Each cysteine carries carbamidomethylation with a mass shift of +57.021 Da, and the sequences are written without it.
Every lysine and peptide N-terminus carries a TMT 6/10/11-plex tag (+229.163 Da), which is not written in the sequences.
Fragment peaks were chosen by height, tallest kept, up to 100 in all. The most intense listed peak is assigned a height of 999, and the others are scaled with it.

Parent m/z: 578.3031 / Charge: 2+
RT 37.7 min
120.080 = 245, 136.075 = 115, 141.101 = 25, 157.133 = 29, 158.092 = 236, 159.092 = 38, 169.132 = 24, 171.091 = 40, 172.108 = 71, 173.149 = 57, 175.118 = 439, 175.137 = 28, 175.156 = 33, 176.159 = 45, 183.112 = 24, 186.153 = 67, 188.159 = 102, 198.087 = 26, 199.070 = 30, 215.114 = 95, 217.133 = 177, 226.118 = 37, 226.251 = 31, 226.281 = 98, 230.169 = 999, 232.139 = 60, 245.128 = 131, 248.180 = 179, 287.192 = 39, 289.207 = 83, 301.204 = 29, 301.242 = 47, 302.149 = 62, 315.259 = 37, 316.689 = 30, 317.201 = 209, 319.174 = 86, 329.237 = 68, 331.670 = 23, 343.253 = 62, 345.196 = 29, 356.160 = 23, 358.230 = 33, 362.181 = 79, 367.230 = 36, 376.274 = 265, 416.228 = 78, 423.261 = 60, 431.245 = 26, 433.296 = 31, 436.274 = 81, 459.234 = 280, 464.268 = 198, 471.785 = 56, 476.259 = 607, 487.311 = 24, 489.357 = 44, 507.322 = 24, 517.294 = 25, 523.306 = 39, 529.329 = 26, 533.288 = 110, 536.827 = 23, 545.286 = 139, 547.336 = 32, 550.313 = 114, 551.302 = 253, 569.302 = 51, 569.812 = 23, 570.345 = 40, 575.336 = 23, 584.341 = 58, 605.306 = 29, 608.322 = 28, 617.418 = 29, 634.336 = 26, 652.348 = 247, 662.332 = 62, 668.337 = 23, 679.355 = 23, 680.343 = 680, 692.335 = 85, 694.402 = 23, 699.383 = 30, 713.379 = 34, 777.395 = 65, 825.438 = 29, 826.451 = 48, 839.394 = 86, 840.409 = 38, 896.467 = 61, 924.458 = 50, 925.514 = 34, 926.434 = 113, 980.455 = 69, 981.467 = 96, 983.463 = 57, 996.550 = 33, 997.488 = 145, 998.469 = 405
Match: SFSEPFGR
P(correct): 0.99
Molecular formula: C50[13C]4H79N12[15N]O15
Calculated monoisotopic mass: 1154.5923 Da
Precursor error: -0.6 ppm
Bonds covered: 7 of 7
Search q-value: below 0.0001
Observed mass: 1154.592 Da
Order not fixed by the main ion series: none
Explained peaks: y1+ at 175.118, y2+ at 232.139, y4+ at 476.259, y5+ at 605.306, y6+ at 692.335, y7+ at 839.394, b1+ at 317.201, b2+ at 464.268, b3+ at 551.302, b4+ at 680.343, b5+ at 777.395, b6+ at 924.458, y1-NH3+ at 158.092, y2-NH3+ at 215.114, y3-NH3+ at 362.181, y4-NH3+ at 459.234, b3-H2O+ at 533.288, b4-H2O+ at 662.332, a1+ at 289.207, a2+ at 436.274, a3+ at 523.306, a4+ at 652.348, a6+ at 896.467, precursor-H2O++ at 569.302, int. PF-CO at 217.133, int. PF at 245.128, int. PFG at 302.149, imm. F at 120.080, whole tag at 230.169

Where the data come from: The sample originates from Homo sapiens. Conditions of this sample: strain: SaOS-2; material: osteosarcoma cells; tmt mix: MST4 overexpression and empty vector control, three replicates each. The digesting enzyme was trypsin. The mass spectrometer used was Orbitrap Fusion, with HCD as the fragmentation method.